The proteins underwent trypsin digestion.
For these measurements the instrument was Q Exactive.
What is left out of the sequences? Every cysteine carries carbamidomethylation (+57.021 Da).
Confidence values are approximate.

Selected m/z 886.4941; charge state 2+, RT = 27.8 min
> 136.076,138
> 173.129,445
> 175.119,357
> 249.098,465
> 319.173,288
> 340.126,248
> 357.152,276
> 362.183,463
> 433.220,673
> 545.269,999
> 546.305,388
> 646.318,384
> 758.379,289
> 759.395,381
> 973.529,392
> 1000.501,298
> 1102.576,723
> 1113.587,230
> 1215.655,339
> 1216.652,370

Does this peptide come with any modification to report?
Yes. Reportable: cyclisation to pyroglutamate on the N-terminus.

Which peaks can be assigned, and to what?
ion	m/z
y1	175.119
b2	249.098
b3	362.183
b4	433.220
b5	546.305
y6	758.379
y8	1000.501
y9	1113.587

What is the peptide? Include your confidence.
(-17.03)-QHLALLLLEPDDQKR
Chance of being right: 0.99
Likely co-fragmented peptide: SLNNQIETLLTPEGSR/2 at m/z 886.46, with y3 319.173, y5 545.269, y6 646.318, y7 759.395, y9 973.529, y10 1102.576, y11 1215.655